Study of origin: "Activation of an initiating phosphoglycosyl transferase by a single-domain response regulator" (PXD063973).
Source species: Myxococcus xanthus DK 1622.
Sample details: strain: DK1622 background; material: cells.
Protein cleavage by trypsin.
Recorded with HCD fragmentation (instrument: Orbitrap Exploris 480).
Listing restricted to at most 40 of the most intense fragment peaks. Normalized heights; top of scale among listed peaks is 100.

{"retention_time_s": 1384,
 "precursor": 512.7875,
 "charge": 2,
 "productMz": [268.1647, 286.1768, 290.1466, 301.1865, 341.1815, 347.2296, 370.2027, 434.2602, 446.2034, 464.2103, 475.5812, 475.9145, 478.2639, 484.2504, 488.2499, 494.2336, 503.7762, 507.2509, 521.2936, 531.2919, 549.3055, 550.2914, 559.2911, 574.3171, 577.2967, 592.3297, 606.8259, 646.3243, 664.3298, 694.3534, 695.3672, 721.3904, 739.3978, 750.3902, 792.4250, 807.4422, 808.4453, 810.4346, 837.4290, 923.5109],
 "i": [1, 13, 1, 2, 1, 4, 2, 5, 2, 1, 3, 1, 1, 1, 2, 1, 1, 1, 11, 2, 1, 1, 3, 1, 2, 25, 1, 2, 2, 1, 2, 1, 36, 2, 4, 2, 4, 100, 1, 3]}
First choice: TLAFASSLSK (firm, 99%)
PTMs: none | Calculated mass: 1023.5601 Da | Precursor mass error: +0.4 ppm | Explained intensity: 82% | Protein: Large ribosomal subunit protein uL18 (rplR, Q1D759) | Position in protein: 49-58 | Organism: Myxococcus xanthus | Measured neutral mass: 1023.560 Da | Residues whose order the peaks leave open: L8-K10
Fragment assignments: 268.1647 b3-H2O, 286.1768 b3, 347.2296 y3, 370.2027 y7^2, 434.2602 y4, 521.2936 y5, 574.3171 y6-H2O, 592.3297 y6, 721.3904 y7-H2O, 739.3978 y7, 792.4250 y8-H2O, 810.4346 y8, 923.5109 y9